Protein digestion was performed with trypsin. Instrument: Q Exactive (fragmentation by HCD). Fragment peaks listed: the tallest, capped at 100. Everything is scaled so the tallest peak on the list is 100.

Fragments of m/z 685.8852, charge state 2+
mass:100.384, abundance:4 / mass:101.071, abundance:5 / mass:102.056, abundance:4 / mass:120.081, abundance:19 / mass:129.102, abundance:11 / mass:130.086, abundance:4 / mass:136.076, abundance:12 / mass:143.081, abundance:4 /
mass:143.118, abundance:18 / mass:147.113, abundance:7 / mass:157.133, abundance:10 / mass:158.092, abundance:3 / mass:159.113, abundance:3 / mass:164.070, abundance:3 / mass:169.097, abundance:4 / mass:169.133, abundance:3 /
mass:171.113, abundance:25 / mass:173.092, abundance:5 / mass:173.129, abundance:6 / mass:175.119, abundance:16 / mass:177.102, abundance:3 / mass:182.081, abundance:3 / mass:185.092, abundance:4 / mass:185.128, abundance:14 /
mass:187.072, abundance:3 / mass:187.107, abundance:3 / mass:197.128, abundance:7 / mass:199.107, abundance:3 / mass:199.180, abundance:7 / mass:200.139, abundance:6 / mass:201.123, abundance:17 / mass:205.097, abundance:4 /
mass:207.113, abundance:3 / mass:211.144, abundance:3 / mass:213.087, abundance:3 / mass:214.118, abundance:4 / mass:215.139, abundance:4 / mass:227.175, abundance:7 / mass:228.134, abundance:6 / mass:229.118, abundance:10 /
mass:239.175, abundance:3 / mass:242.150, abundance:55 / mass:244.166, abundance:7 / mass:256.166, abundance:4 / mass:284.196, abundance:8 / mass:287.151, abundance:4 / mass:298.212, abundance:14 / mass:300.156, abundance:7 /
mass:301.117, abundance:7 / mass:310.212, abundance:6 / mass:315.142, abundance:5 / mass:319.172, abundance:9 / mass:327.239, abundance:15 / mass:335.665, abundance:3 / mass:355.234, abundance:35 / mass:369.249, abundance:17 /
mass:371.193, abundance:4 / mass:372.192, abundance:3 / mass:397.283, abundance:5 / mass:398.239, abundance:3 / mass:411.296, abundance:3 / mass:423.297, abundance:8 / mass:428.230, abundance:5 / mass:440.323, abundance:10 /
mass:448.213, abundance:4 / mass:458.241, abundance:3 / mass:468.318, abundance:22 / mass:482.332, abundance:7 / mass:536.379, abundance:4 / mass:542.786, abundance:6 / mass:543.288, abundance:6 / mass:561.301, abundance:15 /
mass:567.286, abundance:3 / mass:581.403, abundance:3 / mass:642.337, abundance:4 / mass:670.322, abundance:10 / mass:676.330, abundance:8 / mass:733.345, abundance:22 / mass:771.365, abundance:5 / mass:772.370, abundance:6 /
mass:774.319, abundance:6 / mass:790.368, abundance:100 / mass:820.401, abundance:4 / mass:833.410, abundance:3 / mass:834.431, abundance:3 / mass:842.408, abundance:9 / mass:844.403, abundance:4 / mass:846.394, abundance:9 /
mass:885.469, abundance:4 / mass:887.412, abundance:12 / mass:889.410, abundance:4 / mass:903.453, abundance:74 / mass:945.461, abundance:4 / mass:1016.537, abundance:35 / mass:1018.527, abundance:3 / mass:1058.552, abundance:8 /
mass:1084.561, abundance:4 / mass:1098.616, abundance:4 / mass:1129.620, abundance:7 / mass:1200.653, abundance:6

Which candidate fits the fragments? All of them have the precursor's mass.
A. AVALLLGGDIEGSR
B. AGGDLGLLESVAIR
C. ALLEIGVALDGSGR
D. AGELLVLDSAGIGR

A fits best. Per candidate, the matched b and y ions number 16 for A, 2 for B, 4 for C and 2 for D.

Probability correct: 99%
Fragment annotation: immonium E at 102.056, a2 at 143.118, int(AL-CO) at 157.133, y1-NH3 at 158.092, b2 at 171.113, y1 at 175.119, int(AL) at 185.128, int(EG) at 187.072, int(LL-CO) at 199.180, int(DI-CO) at 201.123, int(LL) at 227.175, int(LGG) at 228.134, int(DI) at 229.118, b3 at 242.150, int(VAL) at 284.196, int(ALL) at 298.212, int(IEG) at 300.156, y3 at 319.172, a4 at 327.239, b4 at 355.234, int(VALL) at 397.283, int(ALLL) at 411.296, a5 at 440.323, y4 at 448.213, b5 at 468.318, y5-H2O at 543.288, y5 at 561.301, b6 at 581.403, y6 at 676.330, y7 at 733.345, y8 at 790.368, y9 at 903.453, y10 at 1016.537, y11 at 1129.620, y12 at 1200.653